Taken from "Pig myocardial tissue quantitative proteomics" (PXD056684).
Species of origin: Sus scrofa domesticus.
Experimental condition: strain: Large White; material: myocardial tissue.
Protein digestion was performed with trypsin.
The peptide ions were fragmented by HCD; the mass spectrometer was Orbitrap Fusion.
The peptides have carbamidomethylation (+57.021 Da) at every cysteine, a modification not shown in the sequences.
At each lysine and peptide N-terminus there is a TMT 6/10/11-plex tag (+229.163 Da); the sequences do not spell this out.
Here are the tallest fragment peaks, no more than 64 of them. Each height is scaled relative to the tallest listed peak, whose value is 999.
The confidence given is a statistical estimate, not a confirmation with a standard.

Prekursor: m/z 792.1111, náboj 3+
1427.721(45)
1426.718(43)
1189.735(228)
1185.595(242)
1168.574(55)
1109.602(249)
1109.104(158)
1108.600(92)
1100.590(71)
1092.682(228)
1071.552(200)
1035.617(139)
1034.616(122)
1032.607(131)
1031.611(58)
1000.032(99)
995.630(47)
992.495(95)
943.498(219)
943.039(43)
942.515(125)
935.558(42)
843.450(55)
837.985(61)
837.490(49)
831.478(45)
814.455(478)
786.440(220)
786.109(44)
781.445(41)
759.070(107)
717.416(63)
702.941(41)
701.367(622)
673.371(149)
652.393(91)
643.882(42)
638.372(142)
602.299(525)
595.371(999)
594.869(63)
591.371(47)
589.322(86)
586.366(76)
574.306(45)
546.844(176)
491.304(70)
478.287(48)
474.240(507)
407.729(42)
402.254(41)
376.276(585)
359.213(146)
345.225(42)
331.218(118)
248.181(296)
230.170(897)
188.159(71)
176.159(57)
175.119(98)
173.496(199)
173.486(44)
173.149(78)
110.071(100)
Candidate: EDQVLQ(deam)QNPPKFDK, probability 0.65; else EDQVLQQ(deam)NPPKFDK, probability 0.30
The site of the modification is ambiguous.
Fragment matches (top candidate): 230.170 tag ion | 331.218 a1 | 359.213 b1 | 376.276 y1 | 474.240 b2 | 491.304 y2 | 546.844 y5(2+) | 574.306 a3 | 586.366 y6-H2O(2+) | 595.371 y6(2+) | 602.299 b3 | 638.372 y3 | 643.882 y7-NH3(2+) | 652.393 y7(2+) | 673.371 a4 | 701.367 b4 | 717.416 internal-PKFD | 786.109 prec-H2O(3+) | 786.440 prec-NH3(3+) | 814.455 b5 | 837.490 y10(2+) | 837.985 y10(2+) 13C | 942.515 b12(2+) | 943.498 b6 | 995.630 y4 | 1000.032 b13(2+) | 1071.552 b7 | 1092.682 y5 | 1168.574 b8-NH3 | 1185.595 b8 | 1189.735 y6